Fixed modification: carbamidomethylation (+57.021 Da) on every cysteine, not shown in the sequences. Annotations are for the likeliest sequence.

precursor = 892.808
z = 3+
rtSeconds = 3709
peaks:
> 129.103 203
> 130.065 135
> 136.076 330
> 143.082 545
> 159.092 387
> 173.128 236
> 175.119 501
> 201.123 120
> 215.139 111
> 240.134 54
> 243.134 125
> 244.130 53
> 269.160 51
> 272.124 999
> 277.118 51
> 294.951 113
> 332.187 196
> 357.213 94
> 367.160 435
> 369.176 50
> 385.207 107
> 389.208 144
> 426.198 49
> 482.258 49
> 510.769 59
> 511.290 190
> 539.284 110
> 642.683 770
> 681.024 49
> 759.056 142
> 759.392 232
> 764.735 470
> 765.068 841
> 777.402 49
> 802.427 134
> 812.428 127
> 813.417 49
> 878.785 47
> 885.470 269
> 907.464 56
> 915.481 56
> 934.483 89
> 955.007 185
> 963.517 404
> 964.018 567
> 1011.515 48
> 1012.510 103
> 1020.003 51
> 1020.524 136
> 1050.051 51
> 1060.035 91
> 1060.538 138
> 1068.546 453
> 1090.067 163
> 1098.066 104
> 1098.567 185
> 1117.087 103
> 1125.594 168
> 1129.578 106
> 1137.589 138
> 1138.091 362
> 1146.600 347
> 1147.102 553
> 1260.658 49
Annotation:
y1 +R 175.119
y5^2 332.187
y6 +N 777.402
y6^2 389.208
y15^2 963.517
y18^2 +PGN[Deamidated] 1098.066
y19^2 +P 1146.600
y20^3 +L 802.427
b2 +AA 143.082
b3 +E 272.124
b4 +L 385.207
b5 +P 482.258
y15-NH3^2 955.007
y16-NH3^2 1012.510
y19-H2O^2 1137.589
y19-NH3^2 1138.091
a3 244.130
a4 357.213
int. PPGN[Deamidated] 367.160
imm(Y) 136.076
y15^2 M+1 964.018
y18^2 M+1 1098.567
y19^2 M+1 1147.102
Proposed peptides: {"AAELPPGN[Deamidated]YRLVVFELENFQGRR": "80%"}

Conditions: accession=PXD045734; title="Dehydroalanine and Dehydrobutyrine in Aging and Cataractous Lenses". Source organism: Homo sapiens. Lens regions homogenized and split into water-soluble, urea-soluble and urea-insoluble fractions; reduced, alkylated, trypsin-digested, STAGE-tip cleaned; nanoLC C18 90-min gradient, Q Exactive Plus, data-dependent HCD MS/MS. Conditions of this sample: material: lens fiber cells; extract: urea-insoluble fraction; lens region: outer nucleus. Enzyme used for proteolysis: trypsin. Note that fragmentation was by HCD.